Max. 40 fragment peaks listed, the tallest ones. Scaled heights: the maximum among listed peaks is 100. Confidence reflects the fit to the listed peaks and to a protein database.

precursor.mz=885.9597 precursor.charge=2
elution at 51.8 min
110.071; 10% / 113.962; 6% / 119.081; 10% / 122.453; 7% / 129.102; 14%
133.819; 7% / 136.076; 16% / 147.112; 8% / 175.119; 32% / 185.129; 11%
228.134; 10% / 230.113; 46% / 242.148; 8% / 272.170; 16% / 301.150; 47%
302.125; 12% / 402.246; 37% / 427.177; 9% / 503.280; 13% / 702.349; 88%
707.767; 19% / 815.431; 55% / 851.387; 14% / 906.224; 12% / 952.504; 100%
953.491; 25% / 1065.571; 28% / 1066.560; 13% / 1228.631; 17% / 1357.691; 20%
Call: TQALEYLHIGQDNIR [firm, 99%]
Chemical formula: C77H123N23O25; Mass error: -0.7 ppm; Intensity explained: 73%; Bond coverage: 10 of 14; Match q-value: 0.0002; Source protein: Carboxylic ester hydrolase (408395, A0A7M7TEU3); Taxon: Apis mellifera; Stretches of unproven order: T1-Q2, G10-D12, N13-I14
Annotated peaks: 175.119 -> y1; 402.246 -> y3; 702.349 -> y6; 815.431 -> y7; 952.504 -> y8; 1065.571 -> y9; 1228.631 -> y10; 1357.691 -> y11; 230.113 -> b2; 301.150 -> b3; 185.129 -> int. AL; 228.134 -> int. NI; 110.071 -> immonium H; 136.076 -> immonium Y

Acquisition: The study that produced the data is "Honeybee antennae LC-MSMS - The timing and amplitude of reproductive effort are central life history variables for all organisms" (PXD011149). Sample: Apis mellifera. Proteins were proteolysed with trypsin. For these measurements the instrument was Q Exactive.